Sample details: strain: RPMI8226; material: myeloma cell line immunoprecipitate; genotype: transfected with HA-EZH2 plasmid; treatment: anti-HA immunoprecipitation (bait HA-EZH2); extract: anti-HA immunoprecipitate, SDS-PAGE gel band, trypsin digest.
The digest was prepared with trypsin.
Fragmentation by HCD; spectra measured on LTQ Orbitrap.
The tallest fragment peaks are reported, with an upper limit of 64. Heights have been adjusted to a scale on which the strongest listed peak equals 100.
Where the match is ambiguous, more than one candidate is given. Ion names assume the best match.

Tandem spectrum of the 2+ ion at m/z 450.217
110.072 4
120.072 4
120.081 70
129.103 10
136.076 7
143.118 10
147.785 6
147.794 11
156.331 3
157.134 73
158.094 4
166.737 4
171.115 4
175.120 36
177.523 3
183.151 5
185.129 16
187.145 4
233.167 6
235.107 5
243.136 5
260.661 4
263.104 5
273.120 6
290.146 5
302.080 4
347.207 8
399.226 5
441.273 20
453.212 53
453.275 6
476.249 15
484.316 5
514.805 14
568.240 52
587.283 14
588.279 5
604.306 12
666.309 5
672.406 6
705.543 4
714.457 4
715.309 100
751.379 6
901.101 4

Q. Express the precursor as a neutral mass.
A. Take the m/z, subtract 1.00728, multiply what remains by 2, and you get 898.419 Da.

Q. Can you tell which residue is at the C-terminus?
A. R, arginine.

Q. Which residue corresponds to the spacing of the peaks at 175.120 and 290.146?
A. Measured gap 115.026 versus residue mass 115.027: a match to aspartate (D).

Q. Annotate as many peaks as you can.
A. 175.12 y(1); 290.15 y(2); 453.21 y(3); 568.24 y(4); 715.31 y(5); 185.13 b(2); 158.09 y(1)-NH3; 273.12 y(2)-NH3; 157.13 a(2); 235.11 int(FD-CO); 263.10 int(FD); 120.08 imm(F); 136.08 imm(Y)

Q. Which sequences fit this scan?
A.
1. ALFDYDR | 99%

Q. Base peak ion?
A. For m/z 715.309, the assignment is y(5): the last 5 residues (FDYDR), charge 1+.

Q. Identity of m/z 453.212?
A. That peak, m/z 453.212, is y(3): the last 3 residues (YDR), charge 1+.

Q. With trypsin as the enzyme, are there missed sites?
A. No missed sites.

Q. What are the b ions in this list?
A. b2.